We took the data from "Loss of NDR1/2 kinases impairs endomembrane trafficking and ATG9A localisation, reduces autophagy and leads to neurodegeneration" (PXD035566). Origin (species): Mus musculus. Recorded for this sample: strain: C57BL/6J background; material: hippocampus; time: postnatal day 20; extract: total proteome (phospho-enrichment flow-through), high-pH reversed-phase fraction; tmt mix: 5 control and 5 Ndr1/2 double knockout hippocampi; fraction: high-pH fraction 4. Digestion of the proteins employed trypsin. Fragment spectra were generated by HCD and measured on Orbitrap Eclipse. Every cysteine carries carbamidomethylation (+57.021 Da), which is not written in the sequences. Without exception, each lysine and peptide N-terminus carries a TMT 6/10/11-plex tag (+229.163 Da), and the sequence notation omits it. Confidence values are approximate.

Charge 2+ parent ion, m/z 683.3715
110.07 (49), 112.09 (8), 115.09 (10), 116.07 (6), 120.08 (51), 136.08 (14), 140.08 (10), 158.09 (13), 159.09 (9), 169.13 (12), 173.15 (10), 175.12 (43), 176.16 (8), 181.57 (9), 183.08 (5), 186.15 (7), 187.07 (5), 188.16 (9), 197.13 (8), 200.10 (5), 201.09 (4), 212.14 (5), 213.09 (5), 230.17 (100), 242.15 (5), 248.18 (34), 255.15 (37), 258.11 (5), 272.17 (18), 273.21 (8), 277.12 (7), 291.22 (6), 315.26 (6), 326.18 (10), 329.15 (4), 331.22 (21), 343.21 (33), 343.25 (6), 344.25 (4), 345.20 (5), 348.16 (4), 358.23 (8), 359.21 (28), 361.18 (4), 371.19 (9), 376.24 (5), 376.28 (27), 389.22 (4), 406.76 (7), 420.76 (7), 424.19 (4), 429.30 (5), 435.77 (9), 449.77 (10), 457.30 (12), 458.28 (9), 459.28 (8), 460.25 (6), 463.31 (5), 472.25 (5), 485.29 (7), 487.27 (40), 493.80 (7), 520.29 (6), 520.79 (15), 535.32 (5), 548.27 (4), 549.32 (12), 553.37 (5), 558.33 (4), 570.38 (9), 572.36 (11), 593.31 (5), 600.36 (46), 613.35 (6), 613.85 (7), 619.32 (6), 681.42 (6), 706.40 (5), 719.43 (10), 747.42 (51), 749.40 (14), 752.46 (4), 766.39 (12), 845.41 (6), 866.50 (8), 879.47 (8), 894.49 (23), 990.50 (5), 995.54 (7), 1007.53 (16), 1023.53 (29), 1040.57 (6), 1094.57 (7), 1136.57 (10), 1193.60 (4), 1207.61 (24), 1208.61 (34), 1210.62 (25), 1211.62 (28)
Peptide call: EQLFFEAPR
Posterior probability: 0.99
Alternative assignments: none
Mods: only the fixed ones
Formula: C61[13C]4H97N14[15N]O17
Explained intensity: 50%
Bonds covered: 8 of 8
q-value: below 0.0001
Order taken from the database: none
Explained peaks: 175.12 (y1), 272.17 (y2), 343.21 (y3), 472.25 (y4), 619.32 (y5), 766.39 (y6), 879.47 (y7), 1007.53 (y8), 359.21 (b1), 487.27 (b2), 600.36 (b3), 747.42 (b4), 894.49 (b5), 1023.53 (b6), 1094.57 (b7), 158.09 (y1-NH3), 255.15 (y2-NH3), 326.18 (y3-NH3), 990.50 (y8-NH3), 331.22 (a1), 459.28 (a2), 572.36 (a3), 719.43 (a4), 866.50 (a5), 995.54 (a6), 348.16 (int. FEA), 389.22 (int. QLF), 424.19 (int. FFE), 112.09 (Imm-R-NH3), 120.08 (Imm-F), 230.17 (whole tag)